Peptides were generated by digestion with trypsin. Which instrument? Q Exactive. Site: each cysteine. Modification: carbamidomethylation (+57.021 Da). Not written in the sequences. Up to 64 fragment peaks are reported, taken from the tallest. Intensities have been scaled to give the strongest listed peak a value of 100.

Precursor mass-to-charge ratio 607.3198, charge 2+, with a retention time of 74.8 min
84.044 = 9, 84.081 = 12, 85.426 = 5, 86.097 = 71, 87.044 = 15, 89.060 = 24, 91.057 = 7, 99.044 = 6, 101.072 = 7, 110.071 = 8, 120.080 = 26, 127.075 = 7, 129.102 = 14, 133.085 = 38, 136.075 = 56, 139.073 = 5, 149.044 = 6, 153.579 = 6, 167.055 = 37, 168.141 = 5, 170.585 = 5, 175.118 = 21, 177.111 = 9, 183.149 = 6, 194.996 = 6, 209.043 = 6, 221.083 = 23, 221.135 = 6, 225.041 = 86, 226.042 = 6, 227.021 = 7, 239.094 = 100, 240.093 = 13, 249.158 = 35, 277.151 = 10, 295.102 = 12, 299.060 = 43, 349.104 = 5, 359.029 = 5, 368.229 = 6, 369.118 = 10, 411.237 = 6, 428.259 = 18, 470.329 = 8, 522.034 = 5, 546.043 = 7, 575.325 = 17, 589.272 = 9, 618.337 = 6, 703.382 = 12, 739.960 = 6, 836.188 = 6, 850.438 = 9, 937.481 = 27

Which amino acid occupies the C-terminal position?
R, arginine.

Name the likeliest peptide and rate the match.
LYSFQFPGVR - near certain, 99%

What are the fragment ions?
mz,ion
86.097,immonium L/I
136.075,immonium Y
249.158,a2
937.481,y8
120.080,immonium F
175.118,y1
428.259,y4
575.325,y5
703.382,y6
277.151,b2
84.044,immonium Q-NH3

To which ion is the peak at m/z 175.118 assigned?
Identity of m/z 175.118: y1 - the last residue (R), charge 1+.